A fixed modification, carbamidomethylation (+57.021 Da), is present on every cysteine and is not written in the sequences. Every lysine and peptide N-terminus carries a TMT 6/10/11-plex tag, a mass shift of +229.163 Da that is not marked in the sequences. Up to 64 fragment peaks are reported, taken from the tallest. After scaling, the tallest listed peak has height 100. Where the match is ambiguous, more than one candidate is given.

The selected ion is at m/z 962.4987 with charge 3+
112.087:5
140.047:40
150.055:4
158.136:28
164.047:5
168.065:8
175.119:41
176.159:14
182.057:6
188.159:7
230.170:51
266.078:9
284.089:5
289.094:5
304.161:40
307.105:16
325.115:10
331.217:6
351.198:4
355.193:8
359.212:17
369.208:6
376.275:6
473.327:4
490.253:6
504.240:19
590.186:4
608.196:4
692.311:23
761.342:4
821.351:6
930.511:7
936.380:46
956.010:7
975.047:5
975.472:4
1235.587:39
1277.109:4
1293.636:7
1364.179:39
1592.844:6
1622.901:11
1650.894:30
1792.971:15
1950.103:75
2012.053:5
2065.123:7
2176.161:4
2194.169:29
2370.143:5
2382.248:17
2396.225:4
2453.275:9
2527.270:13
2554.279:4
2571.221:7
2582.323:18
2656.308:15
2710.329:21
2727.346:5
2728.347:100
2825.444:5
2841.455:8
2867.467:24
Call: EMSDEDKKPYTIQEAEER
Reliability: 0.99
Modified residues: only the fixed ones | Formula: C115[13C]12H204N27[15N]3O43S | Intensity explained: 55% | Backbone bonds with an ion: 14 of 17 | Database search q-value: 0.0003
Ions assigned:
| m/z | ion |
|---|---|
| 112.087 | Imm-R-17 |
| 175.119 | y1 |
| 230.170 | whole tag |
| 304.161 | y2 |
| 331.217 | a1 |
| 359.212 | b1 |
| 490.253 | b2 |
| 504.240 | y4 |
| 692.311 | b4 |
| 761.342 | y6 |
| 821.351 | b5 |
| 936.380 | b6 |
| 956.010 | b10^2 |
| 975.472 | y8 |
| 1235.587 | y10 |
| 1293.636 | b7 |
| 1592.844 | y11 |
| 1622.901 | a8 |
| 1650.894 | b8 |
| 1950.103 | y12 |
| 2012.053 | b11 |
| 2065.123 | y13 |
| 2176.161 | y14-18 |
| 2194.169 | y14 |
| 2382.248 | b14 |
| 2396.225 | y16 |
| 2453.275 | b15 |
| 2527.270 | y17 |
| 2582.323 | b16 |

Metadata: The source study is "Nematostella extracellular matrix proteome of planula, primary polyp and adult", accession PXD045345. Species sampled: Nematostella vectensis. Conditions of this sample: material: decellularized mesoglea (extracellular matrix). The digesting enzyme was trypsin. MS/MS acquired on Q Exactive.